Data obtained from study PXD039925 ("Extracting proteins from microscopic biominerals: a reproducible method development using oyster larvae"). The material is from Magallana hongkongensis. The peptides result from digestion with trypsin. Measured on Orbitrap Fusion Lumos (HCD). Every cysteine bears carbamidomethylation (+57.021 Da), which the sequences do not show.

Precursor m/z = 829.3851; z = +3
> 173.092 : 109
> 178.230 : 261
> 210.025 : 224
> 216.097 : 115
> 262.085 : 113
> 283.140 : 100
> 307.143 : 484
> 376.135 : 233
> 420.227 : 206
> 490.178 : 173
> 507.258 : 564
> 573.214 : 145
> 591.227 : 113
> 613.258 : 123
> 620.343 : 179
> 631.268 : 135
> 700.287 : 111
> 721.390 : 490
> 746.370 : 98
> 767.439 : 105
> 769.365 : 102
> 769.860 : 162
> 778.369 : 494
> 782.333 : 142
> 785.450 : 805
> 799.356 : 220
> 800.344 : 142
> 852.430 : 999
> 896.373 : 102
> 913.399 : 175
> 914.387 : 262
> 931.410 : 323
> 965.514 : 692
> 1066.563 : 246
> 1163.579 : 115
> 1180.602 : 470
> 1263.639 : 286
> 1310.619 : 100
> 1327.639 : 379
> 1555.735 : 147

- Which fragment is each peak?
  852.430: y7
965.514: y8
507.258: y4
778.369: y13 2+
721.390: y6
307.143: y2
1180.602: y10
1327.639: y11
931.410: b9
1263.639: y11-CH4SO
914.387: b9-NH3
1066.563: y9
376.135: int PMM[+15.9949]
799.356: b8-H2O
420.227: y3
620.343: y5
913.399: b9-H2O
490.178: int NPMM[+15.9949]
769.860: y13-NH3 2+
1555.735: y13
800.344: b8-NH3
631.268: b6
613.258: b6-H2O
216.097: int NT
1163.579: y10-NH3
262.085: int M[+15.9949]N
591.227: int PMM[+15.9949]NT
700.287: b7-H2O
173.092: b2
769.365: y13-H2O 2+
1310.619: y11-NH3
283.140: b3-H2O
746.370: y13-CH4SO 2+

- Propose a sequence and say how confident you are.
  1. ATQDNTSVNPMM[+15.9949]NTLMTLSLCK: 95%
2. ATQDNTSVNPM[+15.9949]MNTLMTLSLCK: 5%

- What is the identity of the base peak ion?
  You are looking at y7 at m/z 852.430, which corresponds to the last 7 residues (MTLSLCK), charge 1+.

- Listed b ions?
  b2, b6 and b9.